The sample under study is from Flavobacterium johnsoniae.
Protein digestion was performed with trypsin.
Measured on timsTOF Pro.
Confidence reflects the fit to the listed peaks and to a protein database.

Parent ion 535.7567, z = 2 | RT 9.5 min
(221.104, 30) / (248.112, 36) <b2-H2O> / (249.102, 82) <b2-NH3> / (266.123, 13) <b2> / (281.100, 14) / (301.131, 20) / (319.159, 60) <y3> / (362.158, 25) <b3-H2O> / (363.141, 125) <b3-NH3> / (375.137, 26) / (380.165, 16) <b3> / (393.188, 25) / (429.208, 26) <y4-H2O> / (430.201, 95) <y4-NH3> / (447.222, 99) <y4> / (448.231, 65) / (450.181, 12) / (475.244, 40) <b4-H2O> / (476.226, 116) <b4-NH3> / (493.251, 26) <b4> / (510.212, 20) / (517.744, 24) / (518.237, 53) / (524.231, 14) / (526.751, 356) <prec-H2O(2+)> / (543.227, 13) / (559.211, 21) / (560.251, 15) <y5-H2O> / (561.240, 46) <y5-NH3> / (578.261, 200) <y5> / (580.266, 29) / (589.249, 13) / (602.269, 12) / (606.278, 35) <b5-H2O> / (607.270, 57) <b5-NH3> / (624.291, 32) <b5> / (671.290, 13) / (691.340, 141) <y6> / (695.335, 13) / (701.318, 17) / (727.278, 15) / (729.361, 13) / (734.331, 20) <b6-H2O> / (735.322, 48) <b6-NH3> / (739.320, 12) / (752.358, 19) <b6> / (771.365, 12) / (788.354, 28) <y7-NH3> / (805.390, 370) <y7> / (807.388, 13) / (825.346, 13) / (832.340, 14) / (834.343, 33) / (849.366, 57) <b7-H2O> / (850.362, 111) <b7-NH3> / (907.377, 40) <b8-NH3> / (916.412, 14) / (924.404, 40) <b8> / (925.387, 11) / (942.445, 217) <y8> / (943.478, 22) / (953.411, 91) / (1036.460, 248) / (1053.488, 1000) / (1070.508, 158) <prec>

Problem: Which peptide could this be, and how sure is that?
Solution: QHNIMQDGK
Reliability: very high

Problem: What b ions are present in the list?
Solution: b2, b3, b4, b5, b6 and b8.

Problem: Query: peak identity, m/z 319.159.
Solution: Assignment for m/z 319.159: y3, i.e. the last 3 residues (DGK), charge 1+.

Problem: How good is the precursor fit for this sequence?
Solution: The computed m/z is 535.7560; the error is therefore +1.3 ppm.